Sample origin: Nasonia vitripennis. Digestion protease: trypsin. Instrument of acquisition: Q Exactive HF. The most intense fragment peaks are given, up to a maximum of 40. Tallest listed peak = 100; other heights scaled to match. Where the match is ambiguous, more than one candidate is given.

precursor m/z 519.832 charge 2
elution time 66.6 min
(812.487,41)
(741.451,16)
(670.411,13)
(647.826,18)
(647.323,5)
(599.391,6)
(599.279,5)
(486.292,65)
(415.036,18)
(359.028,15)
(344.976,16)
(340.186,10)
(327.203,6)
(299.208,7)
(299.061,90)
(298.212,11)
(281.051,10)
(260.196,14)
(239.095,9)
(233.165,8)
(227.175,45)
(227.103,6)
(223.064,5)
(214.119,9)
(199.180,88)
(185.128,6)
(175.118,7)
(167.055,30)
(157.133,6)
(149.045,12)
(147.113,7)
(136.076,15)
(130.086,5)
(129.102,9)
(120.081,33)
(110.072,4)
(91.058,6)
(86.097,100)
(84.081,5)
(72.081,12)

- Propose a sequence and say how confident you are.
  LLAAAIPELK
Estimated probability: 0.99

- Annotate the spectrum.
    147.113 y1 +K
  260.196 y2 +L
  486.292 y4 +PE
  670.411 y6 +AI
  741.451 y7 +A
  812.487 y8 +A
  227.175 b2 +LL
  298.212 b3 +A
  129.102 y1-H2O
  130.086 y1-NH3
  199.180 a2
  157.133 int LA-CO
  185.128 int LA
  214.119 int AAA
  227.103 int PE
  327.203 int LAAA
  340.186 int IPE
  84.081 immonium K-NH3
  86.097 immonium L/I

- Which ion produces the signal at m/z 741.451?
  The signal at m/z 741.451 corresponds to y7, namely the last 7 residues (AAIPELK), charge 1+.